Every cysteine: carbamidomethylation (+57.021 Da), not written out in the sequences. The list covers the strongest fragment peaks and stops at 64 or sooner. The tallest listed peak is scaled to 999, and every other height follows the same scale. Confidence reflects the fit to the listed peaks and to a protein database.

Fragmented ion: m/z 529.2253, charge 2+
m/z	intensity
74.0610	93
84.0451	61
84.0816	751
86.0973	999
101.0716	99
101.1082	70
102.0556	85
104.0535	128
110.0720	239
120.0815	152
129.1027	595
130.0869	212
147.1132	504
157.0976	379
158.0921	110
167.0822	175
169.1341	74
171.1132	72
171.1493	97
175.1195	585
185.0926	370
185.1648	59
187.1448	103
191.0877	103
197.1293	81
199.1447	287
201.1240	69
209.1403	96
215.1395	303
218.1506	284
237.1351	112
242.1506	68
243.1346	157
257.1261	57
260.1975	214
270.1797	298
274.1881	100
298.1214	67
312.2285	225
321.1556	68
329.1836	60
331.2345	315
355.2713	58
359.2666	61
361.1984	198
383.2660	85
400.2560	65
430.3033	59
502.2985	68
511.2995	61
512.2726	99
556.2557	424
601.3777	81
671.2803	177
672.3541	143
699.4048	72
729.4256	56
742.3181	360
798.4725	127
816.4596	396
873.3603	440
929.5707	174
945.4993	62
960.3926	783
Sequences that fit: {"PSMADSMYR": "99%"}
PTMs: none
Theoretical neutral mass: 1056.4369 Da
Precursor mass error: -0.8 ppm
Backbone bonds with an ion: 6 of 8
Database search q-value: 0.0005
Protein: Inosamine-phosphate amidinotransferase 1 (strB1, A0ABY3ZDF8)
Protein positions: 160-168
Organism: Streptomyces rimosus
Order not shown by the fragments: S6-Y8
Annotation:
960.39 → y8
175.12 → y1
873.36 → y7
556.26 → y4
157.10 → a2
185.09 → b2
742.32 → y6
671.28 → y5
167.08 → b2-18
104.05 → imm M
158.09 → y1-17
321.16 → y2-17
298.12 → b3-18

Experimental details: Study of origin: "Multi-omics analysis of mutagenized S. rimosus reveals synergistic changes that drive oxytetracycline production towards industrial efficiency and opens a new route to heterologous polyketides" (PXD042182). Source organism: Streptomyces rimosus subsp. rimosus. Protease used: trypsin. MS instrument: Q Exactive HF. Fragment m/z values are singly charged equivalents where a charge could be assigned, and as recorded otherwise.